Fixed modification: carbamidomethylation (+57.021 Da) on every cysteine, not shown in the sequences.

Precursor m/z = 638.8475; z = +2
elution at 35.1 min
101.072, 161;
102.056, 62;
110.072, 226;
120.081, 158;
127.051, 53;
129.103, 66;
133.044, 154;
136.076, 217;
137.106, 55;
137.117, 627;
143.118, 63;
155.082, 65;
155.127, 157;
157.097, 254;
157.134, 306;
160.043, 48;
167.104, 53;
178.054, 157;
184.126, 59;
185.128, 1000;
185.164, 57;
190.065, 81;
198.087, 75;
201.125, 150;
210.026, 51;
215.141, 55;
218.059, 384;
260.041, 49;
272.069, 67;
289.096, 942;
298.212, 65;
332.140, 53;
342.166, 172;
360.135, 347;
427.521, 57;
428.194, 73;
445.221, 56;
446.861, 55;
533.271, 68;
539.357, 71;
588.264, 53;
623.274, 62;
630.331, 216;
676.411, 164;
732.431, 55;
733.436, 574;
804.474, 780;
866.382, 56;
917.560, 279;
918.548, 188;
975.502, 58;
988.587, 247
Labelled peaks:
| m/z | ion |
|---|---|
| 185.13 | y1 +R[+10.0083] |
| 298.21 | y2 +I |
| 539.36 | y4 +QL |
| 676.41 | y5 +H |
| 733.44 | y6 +G |
| 804.47 | y7 +A |
| 917.56 | y8 +L |
| 988.59 | y9 +A |
| 218.06 | b2 +CG |
| 289.10 | b3 +A |
| 360.14 | b4 +A |
| 866.38 | b9 |
| 133.04 | a1 |
| 190.07 | a2 |
| 332.14 | a4 |
| 630.33 | p-NH3++ |
| 101.07 | immonium Q |
| 110.07 | immonium H |
Suggested sequence: CGAALAGHQLIR[+10.0083]
Est. probability: 0.99
Competing matches: n/a
Molecular formula: C47[13C]6H91N15[15N]4O15S
Monoisotopic mass: 1275.6745 Da
Error: +4.6 ppm
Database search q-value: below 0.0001
Protein match: DNA-dependent protein kinase catalytic subunit (PRKDC, P78527)
Residues: 25-36
Order taken from the database: C1-G2

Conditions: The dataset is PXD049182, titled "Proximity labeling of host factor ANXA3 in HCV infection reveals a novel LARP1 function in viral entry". The sample was digested using trypsin. Fragmentation: HCD; instrument: Q Exactive.